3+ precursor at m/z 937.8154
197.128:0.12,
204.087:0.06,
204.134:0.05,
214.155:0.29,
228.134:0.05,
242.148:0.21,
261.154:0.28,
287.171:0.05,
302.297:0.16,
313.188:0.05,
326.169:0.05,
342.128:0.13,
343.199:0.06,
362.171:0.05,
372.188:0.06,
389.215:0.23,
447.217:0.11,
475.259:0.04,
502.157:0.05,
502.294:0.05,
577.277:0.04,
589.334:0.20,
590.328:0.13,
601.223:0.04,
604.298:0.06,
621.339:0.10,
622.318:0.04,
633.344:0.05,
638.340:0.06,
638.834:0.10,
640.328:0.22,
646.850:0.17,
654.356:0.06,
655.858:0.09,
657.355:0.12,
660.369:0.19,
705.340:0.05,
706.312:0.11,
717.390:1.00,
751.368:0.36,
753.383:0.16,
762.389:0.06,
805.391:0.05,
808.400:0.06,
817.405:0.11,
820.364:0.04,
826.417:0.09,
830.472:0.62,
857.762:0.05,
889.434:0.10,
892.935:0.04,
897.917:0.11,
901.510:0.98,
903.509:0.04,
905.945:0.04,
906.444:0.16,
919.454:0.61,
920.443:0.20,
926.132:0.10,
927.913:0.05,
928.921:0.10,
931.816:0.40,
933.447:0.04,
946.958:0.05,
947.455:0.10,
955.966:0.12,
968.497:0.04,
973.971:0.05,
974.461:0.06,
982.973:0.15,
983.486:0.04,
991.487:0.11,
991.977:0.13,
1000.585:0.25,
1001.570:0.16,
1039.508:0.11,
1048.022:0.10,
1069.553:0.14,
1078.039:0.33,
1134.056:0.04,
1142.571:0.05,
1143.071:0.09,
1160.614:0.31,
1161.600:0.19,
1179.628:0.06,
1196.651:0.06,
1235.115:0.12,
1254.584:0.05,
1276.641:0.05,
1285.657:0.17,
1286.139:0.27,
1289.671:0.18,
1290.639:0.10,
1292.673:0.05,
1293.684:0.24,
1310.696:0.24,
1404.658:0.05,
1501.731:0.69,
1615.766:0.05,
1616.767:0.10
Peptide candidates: {"QLTGKEPSKNLNPDEC[Carbamidomethyl]VALGASIQGGK": "99%"}
Calculated mass: 2810.4233 Da; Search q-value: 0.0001
Identified fragments: 204.134 is y2, 214.155 is a2, 228.134 is int. NL, 242.148 is b2, 261.154 is y3, 287.171 is int. TGK, 313.188 is int. PSK, 326.169 is b3-NH3, 342.128 is int. PDE, 343.199 is b3, 372.188 is y4-NH3, 389.215 is y4, 502.157 is int. PDEC[Carbamidomethyl], 502.294 is y5, 589.334 is y6, 590.328 is b11-NH3++, 640.328 is b6-NH3, 646.850 is b12-H2O++, 654.356 is int. PSKNLN, 655.858 is b12++, 657.355 is b6, 660.369 is y7, 717.390 is y8, 751.368 is y15++, 753.383 is b14-NH3++, 808.400 is y16++, 817.405 is b15-H2O++, 826.417 is b15++, 830.472 is y9, 897.917 is b16-NH3++, 901.510 is y10, 906.444 is b16++, 931.816 is p-H2O+++, 946.958 is b17-H2O++, 947.455 is b17-NH3++, 955.966 is b17++, 982.973 is b18-NH3++, 991.487 is b18++, 1000.585 is y11, 1039.508 is b19-NH3++, 1048.022 is b19++, 1078.039 is y21++, 1134.056 is y22-NH3++, 1142.571 is y22++, 1143.071 is y22++ isotope, 1160.614 is y12, 1179.628 is b11-NH3, 1196.651 is b11, 1235.115 is y24++, 1276.641 is y25-H2O++, 1285.657 is y25++, 1289.671 is y13, 1292.673 is b12-H2O, 1293.684 is b12-NH3, 1310.696 is b12, 1404.658 is y14, 1501.731 is y15, 1615.766 is y16

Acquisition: The protease used was trypsin.